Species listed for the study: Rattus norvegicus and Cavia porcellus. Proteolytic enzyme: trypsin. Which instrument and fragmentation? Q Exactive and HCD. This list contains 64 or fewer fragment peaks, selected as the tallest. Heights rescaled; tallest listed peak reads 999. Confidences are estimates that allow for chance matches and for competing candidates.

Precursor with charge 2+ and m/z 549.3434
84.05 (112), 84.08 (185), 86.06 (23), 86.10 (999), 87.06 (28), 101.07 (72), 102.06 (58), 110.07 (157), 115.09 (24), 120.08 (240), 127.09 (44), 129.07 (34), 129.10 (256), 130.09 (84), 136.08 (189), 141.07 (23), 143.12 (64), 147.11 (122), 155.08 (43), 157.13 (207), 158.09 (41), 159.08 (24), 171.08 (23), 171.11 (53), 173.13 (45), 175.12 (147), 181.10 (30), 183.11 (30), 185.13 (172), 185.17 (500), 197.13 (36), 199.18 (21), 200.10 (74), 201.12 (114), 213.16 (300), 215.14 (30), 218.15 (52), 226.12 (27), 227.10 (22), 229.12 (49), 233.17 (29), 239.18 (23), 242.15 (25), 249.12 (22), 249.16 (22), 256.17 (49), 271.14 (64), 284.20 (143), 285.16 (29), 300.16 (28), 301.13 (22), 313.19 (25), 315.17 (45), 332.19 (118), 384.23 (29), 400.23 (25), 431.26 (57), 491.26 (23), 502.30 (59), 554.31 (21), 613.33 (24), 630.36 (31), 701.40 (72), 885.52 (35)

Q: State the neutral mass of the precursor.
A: With 1.00728 as the proton mass, (m/z − 1.00728) × 2 = 1096.672 Da.

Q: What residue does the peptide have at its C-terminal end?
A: It is lysine (K).

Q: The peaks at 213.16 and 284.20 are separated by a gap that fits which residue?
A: The step is 71.04; alanine (A) has residue mass 71.04 and matches it.

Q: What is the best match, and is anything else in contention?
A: LVALAQAVNAK (prob. 99%)

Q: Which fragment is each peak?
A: 84.05: imm Q-NH3; 84.08: imm K-NH3; 86.10: imm L/I; 87.06: imm N; 101.07: imm Q; 129.10: y1-H2O; 130.09: y1-NH3; 143.12: int VA-CO; 147.11: y1; 157.13: int AL-CO; 171.11: int VA; 185.13: int AL; 185.17: a2; 200.10: int AQ; 201.12: y2-NH3; 213.16: b2; 218.15: y2; 256.17: int ALA; 271.14: int AQA; 284.20: b3; 285.16: int AVN; 313.19: int LAQ; 315.17: y3-NH3; 332.19: y3; 431.26: y4; 502.30: y5; 613.33: y6-NH3; 630.36: y6; 701.40: y7; 885.52: y9

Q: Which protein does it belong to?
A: Ubiquitin-like modifier-activating enzyme 1 (UBA1, H0UZR6, Cavia porcellus), residues 358 to 368.

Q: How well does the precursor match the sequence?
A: The calculated m/z is 549.3375, so the error is +10.7 ppm.

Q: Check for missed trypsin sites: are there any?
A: The peptide contains none.

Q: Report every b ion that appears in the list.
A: b2 and b3.